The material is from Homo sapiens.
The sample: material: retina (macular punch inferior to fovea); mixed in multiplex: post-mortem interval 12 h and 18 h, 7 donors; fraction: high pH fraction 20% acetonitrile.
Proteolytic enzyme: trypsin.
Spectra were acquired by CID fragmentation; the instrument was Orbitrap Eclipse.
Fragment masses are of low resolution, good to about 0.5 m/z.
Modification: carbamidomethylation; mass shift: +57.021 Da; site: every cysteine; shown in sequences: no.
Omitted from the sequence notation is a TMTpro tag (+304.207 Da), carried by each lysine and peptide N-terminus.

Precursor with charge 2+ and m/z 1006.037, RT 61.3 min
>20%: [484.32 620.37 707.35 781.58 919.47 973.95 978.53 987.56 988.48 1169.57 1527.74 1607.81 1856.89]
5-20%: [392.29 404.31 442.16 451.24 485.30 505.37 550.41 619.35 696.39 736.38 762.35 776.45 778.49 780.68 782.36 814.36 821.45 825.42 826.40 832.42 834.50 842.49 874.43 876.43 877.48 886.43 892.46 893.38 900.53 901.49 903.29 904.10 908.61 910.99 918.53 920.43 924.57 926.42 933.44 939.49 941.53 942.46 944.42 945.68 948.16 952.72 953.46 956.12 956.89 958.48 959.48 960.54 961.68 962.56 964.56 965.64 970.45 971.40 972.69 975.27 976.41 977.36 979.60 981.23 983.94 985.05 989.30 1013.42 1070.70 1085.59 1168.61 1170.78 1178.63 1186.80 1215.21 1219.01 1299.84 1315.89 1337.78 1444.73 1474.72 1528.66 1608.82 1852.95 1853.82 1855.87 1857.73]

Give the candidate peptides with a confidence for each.
  VYEETSGVSVGDPVLR: 0.99

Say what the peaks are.
404.31	b1
484.32	y4
485.30	y4 iso1
696.39	b3
825.42	b4
826.40	b4 iso1
842.49	y8
924.57	y9-NH3
926.42	b5
941.53	y9
1013.42	b6
1085.59	y11
1168.61	y12-H2O
1169.57	b8
1186.80	y12
1337.78	b10-H2O
1444.73	y14
1527.74	b12
1528.66	b12 iso1
1607.81	y15
1608.82	y15 iso1